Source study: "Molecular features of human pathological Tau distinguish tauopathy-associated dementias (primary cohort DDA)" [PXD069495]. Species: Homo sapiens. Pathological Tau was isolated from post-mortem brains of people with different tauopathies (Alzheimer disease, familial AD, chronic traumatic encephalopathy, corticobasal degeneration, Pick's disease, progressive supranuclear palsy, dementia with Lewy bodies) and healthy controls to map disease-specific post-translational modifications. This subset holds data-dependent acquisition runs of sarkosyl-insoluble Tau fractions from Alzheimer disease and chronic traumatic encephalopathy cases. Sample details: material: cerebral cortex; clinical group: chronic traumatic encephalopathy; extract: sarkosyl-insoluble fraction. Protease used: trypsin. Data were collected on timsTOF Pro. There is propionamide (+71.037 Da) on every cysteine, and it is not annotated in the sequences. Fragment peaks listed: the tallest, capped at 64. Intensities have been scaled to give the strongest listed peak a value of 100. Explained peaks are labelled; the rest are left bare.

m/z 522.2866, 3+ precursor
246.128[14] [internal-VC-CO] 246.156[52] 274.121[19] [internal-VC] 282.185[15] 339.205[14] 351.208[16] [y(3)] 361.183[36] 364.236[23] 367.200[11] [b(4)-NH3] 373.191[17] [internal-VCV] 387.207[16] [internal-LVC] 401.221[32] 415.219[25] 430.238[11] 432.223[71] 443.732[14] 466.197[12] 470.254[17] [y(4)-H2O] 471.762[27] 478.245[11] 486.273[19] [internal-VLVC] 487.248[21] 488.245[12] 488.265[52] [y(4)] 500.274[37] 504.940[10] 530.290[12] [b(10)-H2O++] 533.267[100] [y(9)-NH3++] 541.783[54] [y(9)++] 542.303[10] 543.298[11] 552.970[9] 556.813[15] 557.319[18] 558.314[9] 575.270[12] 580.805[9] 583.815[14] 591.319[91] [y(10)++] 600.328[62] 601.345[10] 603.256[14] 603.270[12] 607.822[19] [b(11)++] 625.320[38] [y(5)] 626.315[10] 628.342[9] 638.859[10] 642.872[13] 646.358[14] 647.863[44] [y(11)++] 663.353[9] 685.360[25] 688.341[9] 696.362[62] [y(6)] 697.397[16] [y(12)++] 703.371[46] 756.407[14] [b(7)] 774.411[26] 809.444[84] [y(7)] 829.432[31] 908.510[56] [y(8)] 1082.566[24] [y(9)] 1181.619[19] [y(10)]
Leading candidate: GNVLVCVLAHHFGK, high, 99%
Modified residues: only the fixed ones
Calculated mass: 1563.8344 Da
Mass error: +2.3 ppm
Explained intensity: 50%
Bond coverage: 10 of 13
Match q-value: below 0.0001
Protein: Hemoglobin subunit beta (HBB, P68871)
Residues: 108-121
Protein's organism: Homo sapiens
Neutral mass: 1563.838 Da
Specificity: one end was not made by the enzyme